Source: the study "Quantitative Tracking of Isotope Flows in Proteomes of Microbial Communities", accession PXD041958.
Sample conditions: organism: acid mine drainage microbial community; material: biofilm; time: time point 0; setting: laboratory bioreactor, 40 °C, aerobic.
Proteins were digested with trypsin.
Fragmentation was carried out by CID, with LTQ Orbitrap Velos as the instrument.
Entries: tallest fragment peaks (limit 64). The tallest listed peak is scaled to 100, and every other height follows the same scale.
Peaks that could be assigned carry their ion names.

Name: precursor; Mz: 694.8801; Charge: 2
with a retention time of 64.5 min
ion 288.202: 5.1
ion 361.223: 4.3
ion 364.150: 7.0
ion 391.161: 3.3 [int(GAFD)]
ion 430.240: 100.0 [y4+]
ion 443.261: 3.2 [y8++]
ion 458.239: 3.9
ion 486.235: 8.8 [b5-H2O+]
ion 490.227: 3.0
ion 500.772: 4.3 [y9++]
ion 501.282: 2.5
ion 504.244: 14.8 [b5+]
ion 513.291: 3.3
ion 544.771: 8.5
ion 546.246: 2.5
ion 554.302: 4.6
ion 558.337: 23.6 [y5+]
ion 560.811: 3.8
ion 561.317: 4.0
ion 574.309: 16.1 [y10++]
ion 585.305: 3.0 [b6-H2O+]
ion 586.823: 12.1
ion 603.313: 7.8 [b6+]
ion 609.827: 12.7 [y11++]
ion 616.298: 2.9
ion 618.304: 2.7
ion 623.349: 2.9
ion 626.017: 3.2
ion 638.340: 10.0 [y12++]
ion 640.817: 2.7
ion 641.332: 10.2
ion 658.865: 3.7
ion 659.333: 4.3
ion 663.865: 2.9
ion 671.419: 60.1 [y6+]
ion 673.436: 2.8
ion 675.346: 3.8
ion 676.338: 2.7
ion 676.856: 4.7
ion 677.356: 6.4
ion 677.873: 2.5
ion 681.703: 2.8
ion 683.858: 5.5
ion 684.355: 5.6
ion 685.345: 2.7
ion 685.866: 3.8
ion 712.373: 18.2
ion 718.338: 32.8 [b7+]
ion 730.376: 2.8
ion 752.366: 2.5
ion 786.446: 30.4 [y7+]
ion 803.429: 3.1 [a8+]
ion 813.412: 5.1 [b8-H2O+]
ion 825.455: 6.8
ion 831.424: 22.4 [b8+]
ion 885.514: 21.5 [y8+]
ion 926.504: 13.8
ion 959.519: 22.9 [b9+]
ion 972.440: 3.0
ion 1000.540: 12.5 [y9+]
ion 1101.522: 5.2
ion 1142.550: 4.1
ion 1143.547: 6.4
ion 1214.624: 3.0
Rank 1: LGAFDVDLKPGTR - very strong
Mass error: -0.2 ppm | Explained intensity: 67% | Precursor neutral mass: 1387.746 Da